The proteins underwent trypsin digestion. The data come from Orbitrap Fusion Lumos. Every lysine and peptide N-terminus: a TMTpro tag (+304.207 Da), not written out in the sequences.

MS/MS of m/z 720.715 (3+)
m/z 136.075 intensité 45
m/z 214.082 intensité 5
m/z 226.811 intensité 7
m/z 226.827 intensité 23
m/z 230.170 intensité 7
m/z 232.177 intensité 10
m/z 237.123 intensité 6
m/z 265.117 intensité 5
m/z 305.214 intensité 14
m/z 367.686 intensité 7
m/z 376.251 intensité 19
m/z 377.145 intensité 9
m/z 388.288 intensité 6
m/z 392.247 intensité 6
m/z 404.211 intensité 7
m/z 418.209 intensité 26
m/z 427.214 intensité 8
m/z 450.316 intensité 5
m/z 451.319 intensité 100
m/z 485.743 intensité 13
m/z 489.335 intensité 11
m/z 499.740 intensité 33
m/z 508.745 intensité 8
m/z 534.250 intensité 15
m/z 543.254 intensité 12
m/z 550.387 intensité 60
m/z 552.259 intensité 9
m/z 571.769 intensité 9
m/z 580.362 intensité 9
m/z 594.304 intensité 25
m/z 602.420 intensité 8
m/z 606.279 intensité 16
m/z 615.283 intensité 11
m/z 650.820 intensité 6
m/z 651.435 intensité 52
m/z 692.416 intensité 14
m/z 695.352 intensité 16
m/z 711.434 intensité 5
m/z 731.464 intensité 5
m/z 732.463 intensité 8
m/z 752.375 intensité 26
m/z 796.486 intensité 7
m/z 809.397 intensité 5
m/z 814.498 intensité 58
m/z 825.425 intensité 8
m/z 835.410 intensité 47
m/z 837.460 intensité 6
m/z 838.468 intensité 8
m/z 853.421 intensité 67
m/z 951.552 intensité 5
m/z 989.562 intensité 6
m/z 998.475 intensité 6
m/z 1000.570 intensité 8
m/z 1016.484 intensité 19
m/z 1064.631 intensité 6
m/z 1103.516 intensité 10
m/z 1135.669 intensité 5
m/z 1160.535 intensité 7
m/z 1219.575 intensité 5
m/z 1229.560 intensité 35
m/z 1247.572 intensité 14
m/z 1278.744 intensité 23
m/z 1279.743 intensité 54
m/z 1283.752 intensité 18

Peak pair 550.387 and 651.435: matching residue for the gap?
Spacing 101.048 -> threonine (T), residue mass 101.048.

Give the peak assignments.
451.319 (y1 +K), 550.387 (y2 +V), 651.435 (y3 +T), 814.498 (y4 +Y), 392.247 (b1 +S), 594.304 (b3 +SD), 695.352 (b4 +T), 752.375 (b5 +G), 853.421 (b6 +T), 1016.484 (b7 +Y), 1103.516 (b8 +S), 1160.535 (b9 +G), 1247.572 (b10 +S), 796.486 (y4-18), 835.410 (b6-18), 998.475 (b7-18), 1229.560 (b10-18), 825.425 (a6), 1219.575 (a10), 237.123 (int. TY-28), 265.117 (int. TY), 136.075 (imm Y), 305.214 (intact tag)

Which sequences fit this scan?
SSDTGTYSGSVYTVK
Conf.: 99%
Other contenders: none

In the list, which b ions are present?
b1, b3, b4, b5, b6, b7, b8, b9 and b10.